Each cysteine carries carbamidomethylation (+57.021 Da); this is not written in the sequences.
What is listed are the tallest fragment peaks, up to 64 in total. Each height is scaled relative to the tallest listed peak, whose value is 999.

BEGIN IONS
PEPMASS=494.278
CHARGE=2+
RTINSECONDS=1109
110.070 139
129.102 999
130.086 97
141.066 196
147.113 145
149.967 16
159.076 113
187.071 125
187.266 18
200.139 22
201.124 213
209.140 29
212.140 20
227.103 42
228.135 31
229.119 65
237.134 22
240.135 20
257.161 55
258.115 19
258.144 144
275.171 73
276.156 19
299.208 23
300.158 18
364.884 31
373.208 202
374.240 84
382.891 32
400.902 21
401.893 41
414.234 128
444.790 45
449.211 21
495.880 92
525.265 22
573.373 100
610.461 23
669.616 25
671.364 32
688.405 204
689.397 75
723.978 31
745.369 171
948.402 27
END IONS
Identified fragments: 129.102 is y1-H2O+, 688.405 is y6+, 147.113 is y1+, 258.144 is y2-NH3+, 414.234 is internal-DAKV, 187.071 is b2+, 159.076 is a2+, 573.373 is y5+, 130.086 is y1-NH3+, 374.240 is y3+, 275.171 is y2+, 257.161 is y2-H2O+, 299.208 is internal-AKV, 300.158 is b3+
First choice: ADIDAKVQK - very high, 99%
Formula: C42H74N12O15 | Measured neutral mass: 986.541 Da | Residues the ladder does not order: A1-D2, A5-K6

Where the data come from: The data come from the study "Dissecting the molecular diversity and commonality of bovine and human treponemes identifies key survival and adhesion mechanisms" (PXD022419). Recorded for this sample: material: cell pellet. Proteolysis was carried out with trypsin. Source instrument: Q Exactive.